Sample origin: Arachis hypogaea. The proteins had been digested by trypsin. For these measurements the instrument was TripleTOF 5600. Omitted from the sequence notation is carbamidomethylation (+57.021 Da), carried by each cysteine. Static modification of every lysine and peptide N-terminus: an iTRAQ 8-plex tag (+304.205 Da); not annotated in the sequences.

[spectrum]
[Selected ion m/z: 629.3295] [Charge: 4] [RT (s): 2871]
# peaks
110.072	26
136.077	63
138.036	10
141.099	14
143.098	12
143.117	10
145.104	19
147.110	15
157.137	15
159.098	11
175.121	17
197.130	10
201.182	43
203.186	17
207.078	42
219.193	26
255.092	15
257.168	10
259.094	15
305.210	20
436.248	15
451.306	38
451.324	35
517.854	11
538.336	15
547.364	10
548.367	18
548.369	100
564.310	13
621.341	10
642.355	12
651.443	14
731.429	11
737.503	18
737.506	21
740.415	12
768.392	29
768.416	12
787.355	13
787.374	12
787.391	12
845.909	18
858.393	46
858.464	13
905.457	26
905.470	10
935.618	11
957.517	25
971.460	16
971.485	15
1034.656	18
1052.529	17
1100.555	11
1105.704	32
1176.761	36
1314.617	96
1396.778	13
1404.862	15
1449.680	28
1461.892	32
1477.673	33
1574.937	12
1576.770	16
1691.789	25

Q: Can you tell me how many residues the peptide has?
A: The peptide is 15 residues long.

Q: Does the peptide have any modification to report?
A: No.

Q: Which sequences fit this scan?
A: MQGFHFFDYVNLYPK (firm)

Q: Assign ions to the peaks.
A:
- Imm-H, 110.072
- Imm-Y, 136.077
- whole tag, 305.210
- b1, 436.248
- y1, 451.324
- y2, 548.369
- b2, 564.310
- b3, 621.341
- b4, 768.392
- b11^2+, 845.909
- b5, 905.457
- b6, 1052.529
- b8, 1314.617
- a9, 1449.680
- b9, 1477.673
- b10, 1576.770